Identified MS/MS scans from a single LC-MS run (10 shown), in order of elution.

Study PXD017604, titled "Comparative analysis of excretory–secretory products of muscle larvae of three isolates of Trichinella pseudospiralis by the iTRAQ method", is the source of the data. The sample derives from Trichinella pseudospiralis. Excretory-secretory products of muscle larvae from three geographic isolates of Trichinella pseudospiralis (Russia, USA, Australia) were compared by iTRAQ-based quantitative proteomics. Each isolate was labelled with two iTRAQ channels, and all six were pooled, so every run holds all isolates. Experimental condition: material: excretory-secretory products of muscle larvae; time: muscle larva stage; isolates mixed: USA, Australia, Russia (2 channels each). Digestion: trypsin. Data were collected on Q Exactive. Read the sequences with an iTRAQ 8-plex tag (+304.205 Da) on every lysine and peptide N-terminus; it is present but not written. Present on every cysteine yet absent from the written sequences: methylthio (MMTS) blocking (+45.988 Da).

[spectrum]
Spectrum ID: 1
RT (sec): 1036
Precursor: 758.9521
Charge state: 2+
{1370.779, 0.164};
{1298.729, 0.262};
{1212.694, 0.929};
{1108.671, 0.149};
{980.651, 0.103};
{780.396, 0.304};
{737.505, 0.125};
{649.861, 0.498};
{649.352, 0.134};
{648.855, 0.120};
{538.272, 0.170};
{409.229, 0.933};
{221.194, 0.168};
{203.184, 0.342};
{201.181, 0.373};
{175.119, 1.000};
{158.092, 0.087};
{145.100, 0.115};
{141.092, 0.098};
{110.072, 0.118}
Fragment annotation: imm H at 110.072, y1-NH3 at 158.092, y1 at 175.119, y3 at 409.229, y4 at 538.272, b1 at 737.505, y6 at 780.396, b4 at 1108.671
Proposed peptide: KLEEPHR [0.95]
Molecular formula: C53[13C]14H113N19[15N]2O18

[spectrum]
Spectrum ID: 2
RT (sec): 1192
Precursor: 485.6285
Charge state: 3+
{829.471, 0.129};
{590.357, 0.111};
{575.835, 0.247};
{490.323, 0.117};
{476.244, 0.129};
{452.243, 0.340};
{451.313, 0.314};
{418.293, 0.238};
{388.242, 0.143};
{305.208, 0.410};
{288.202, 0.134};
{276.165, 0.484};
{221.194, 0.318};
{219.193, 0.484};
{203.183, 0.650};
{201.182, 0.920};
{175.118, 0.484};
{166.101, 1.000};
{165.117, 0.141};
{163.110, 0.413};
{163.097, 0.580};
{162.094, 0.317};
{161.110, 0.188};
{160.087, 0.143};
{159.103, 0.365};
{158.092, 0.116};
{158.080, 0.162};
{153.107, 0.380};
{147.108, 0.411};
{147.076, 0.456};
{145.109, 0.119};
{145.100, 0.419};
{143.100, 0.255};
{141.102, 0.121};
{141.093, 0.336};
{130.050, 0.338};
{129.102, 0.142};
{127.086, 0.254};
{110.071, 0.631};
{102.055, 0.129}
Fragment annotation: imm E at 102.055, y1-NH3 at 158.092, y1 at 175.118, y2 at 276.165, b1 at 418.293, y4 at 476.244, b3^2+ at 490.323, b5^2+ at 590.357
Proposed peptide: LKEAETR [0.90]
Molecular formula: C49[13C]14H111N17[15N]2O19

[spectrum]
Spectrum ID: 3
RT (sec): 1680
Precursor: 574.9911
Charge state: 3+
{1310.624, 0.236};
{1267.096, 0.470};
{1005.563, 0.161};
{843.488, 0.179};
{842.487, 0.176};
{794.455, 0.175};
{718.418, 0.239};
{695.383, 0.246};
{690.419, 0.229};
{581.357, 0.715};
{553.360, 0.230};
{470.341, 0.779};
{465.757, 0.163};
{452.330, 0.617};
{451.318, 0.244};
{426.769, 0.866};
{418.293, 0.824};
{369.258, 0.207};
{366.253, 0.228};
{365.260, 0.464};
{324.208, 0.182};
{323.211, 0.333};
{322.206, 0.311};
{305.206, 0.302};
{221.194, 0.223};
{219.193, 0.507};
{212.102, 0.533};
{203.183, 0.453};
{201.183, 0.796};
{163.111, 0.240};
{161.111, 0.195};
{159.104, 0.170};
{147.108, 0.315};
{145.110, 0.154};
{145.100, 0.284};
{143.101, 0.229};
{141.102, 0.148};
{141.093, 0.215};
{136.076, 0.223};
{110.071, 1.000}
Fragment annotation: imm H at 110.071, imm Y at 136.076, b1 at 418.293, y1 at 451.318, a2 at 553.360, b2 at 581.357, a3 at 690.419, y3 at 695.383, b3 at 718.418, y4 at 794.455, y6 at 1005.563
Proposed peptide: IYHPNVDEK [0.99]
Molecular formula: C64[13C]14H123N19[15N]2O22 | From protein: E2 ubiquitin-conjugating enzyme (Ube2l3, A0A0V1EU65)

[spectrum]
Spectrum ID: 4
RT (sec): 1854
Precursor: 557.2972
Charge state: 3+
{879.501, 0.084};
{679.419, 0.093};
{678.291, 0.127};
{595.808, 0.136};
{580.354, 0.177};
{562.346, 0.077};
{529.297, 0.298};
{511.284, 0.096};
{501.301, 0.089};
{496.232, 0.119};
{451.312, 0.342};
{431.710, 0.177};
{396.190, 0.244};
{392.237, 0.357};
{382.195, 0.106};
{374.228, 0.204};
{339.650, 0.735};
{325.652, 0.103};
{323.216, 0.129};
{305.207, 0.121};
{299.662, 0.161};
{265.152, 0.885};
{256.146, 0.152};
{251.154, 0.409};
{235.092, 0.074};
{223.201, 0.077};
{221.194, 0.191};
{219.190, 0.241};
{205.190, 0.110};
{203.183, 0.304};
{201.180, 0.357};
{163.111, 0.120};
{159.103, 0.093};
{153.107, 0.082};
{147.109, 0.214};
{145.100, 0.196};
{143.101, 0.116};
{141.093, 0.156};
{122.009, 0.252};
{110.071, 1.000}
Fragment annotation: imm H at 110.071, b2-H2O^2+ at 256.146, b2^2+ at 265.152, cleaved tag at 305.207, b3^2+ at 339.650, b1 at 392.237, b4^2+ at 396.190, b5^2+ at 431.710, y1 at 451.312, b6^2+ at 496.232, a2 at 501.301, b2-H2O at 511.284, b2 at 529.297, y2-H2O at 562.346, y2 at 580.354, b3 at 678.291, y3 at 679.419, y5 at 879.501
Proposed peptide: SHCIAEVEK [0.99]
Molecular formula: C57[13C]14H120N18[15N]2O21S2 | From protein: Albumin (ALB, P02769)

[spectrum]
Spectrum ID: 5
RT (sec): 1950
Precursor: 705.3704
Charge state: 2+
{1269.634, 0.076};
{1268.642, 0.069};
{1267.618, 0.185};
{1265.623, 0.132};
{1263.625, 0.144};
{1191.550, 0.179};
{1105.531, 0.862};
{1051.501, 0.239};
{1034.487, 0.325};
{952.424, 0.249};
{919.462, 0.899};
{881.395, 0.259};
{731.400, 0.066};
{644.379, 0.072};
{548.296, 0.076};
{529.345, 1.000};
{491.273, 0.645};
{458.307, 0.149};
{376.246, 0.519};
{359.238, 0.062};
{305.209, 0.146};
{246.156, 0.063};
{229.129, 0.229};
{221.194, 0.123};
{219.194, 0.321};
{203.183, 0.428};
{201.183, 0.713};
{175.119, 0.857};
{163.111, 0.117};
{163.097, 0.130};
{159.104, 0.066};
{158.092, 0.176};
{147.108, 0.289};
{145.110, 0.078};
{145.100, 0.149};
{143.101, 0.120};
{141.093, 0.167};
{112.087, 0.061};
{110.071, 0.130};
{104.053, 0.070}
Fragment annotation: imm M at 104.053, imm R-NH3 at 112.087, y1-NH3 at 158.092, y1 at 175.119, y2-NH3 at 229.129, y2 at 246.156, cleaved tag at 305.209, y3 at 359.238, b1 at 376.246, y4 at 458.307, b2 at 491.273, y5 at 529.345, b3 at 548.296, y7 at 731.400, b6 at 881.395, y9 at 919.462, b7 at 952.424, y10 at 1034.487, b8 at 1051.501
Proposed peptide: ADGMSDAVIAR [0.99]
Molecular formula: C51[13C]7H100N17[15N]O20S | From protein: Glucose-6-phosphate isomerase (GPI, A0A0V1JIW5)

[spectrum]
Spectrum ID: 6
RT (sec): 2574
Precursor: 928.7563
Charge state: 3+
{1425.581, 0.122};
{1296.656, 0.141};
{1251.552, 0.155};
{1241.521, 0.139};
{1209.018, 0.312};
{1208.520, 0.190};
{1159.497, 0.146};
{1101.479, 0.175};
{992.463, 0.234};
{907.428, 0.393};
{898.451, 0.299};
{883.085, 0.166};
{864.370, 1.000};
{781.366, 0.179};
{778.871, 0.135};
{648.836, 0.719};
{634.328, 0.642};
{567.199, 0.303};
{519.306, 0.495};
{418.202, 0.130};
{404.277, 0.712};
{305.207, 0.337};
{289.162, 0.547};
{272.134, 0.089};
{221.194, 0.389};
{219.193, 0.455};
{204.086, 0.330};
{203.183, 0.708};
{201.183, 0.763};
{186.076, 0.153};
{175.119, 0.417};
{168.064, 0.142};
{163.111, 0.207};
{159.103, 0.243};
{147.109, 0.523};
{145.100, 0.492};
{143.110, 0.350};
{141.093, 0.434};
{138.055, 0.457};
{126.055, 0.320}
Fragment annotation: y1 at 175.119, y2-NH3 at 272.134, y2 at 289.162, b1 at 404.277, y3 at 418.202, b2 at 519.306, y4 at 567.199, b3 at 634.328, y8^2+ at 648.836, b4 at 781.366, y7 at 864.370, y8 at 1296.656
Proposed peptide: VDDM(+15.99)CIGEGSDKPTVCENR [0.99]
Molecular formula: C97[13C]14H186N30[15N]2O40S5 | From protein: GLIPR1-like protein 1 (GLIPR1L1, A0A0V0YLN9)

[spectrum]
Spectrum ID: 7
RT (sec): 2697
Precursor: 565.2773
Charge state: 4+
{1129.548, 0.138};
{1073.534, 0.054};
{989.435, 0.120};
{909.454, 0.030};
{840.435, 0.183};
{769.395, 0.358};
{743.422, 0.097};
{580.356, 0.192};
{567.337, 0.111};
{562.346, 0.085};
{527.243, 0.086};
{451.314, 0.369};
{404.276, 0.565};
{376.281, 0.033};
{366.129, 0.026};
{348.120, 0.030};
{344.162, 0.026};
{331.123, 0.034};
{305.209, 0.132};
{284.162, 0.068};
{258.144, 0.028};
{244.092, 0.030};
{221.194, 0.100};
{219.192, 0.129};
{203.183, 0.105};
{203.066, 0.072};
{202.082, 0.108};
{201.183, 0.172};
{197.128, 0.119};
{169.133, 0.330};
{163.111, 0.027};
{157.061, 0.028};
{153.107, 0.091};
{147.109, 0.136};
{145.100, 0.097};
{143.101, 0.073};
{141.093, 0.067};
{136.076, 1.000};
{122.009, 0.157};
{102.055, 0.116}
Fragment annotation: imm E at 102.055, imm Y at 136.076, PV-CO internal at 169.133, PV internal at 197.128, SN internal at 202.082, SD internal at 203.066, NE internal at 244.092, cleaved tag at 305.209, SNE internal at 331.123, YSD internal at 366.129, a1 at 376.281, b1 at 404.276, y1 at 451.314, PVSNE internal at 527.243, y2-H2O at 562.346, b2 at 567.337, y2 at 580.356, y3 at 743.422, b4 at 769.395, b5 at 840.435, b6 at 989.435, y6 at 1073.534, p^2+ at 1129.548
Proposed peptide: VYSDACPVSNEYEK [0.99]
Molecular formula: C84[13C]14H152N22[15N]2O32S2

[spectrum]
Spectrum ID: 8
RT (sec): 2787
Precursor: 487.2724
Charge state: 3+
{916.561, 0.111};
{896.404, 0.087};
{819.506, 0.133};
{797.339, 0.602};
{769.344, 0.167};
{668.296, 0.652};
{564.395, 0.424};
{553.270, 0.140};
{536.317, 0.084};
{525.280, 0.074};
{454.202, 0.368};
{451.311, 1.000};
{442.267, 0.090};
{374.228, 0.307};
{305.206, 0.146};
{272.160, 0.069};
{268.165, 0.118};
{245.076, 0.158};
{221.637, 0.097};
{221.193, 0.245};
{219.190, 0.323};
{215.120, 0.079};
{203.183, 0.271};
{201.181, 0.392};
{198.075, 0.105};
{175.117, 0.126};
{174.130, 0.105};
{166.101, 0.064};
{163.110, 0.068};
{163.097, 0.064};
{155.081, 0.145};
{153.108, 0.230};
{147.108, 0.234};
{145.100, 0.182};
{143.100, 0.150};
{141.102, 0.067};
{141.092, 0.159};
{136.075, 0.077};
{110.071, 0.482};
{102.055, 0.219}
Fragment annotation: imm E at 102.055, cleaved tag at 305.206, y1 at 451.311, b1 at 454.202, a2 at 525.280, b2 at 553.270, y2 at 564.395, b3 at 668.296, a4 at 769.344, b4 at 797.339, b5 at 896.404
Proposed peptide: CVDEVLK [0.99]
Molecular formula: C49[13C]14H110N14[15N]2O18S2

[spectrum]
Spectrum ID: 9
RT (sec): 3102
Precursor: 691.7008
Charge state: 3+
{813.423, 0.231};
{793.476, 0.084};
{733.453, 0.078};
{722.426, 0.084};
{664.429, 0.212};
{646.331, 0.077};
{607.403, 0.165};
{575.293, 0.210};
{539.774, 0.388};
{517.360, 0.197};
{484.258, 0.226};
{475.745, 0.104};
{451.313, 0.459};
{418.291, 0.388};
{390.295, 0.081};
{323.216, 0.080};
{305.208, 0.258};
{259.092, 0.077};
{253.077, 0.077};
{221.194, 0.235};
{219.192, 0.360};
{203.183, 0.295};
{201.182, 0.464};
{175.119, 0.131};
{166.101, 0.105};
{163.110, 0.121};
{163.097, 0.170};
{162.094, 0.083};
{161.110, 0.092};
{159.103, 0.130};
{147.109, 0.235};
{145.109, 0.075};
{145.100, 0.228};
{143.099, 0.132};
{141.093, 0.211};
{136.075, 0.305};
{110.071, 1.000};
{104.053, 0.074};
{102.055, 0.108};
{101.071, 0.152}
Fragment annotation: imm Q at 101.071, imm M at 104.053, imm H at 110.071, cleaved tag at 305.208, a1 at 390.295, b1 at 418.291, y1 at 451.313, b5^2+ at 475.745, b2 at 517.360, b6^2+ at 539.774, b7^2+ at 575.293, y3 at 607.403, b3 at 664.429, y4 at 722.426, y5 at 793.476, b4 at 813.423
Proposed peptide: IVFCHQAMADGVK [0.99]
Molecular formula: C77[13C]14H149N23[15N]2O23S3 | From protein: Papilin (mig-6, A0A0V1E6Y2)

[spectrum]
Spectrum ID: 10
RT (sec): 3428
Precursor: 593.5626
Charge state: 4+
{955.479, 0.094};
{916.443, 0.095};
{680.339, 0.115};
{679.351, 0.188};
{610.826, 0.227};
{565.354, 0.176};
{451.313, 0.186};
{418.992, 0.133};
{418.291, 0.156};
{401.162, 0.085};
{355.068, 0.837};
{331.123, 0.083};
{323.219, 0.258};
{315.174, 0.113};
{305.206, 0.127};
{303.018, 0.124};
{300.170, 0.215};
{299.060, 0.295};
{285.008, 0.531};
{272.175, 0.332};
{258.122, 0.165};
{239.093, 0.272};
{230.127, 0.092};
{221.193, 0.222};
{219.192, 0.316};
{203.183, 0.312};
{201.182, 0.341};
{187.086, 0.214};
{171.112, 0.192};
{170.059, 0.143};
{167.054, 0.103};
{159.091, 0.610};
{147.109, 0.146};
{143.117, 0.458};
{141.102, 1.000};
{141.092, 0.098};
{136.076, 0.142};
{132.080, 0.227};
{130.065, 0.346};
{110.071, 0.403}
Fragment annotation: imm H at 110.071, imm W at 159.091, b1 at 418.291, y1 at 451.313, y3 at 565.354, y6 at 916.443
Proposed peptide: IWAVTDNTLHTTCGGK [0.90]
Molecular formula: C89[13C]14H167N27[15N]2O30S2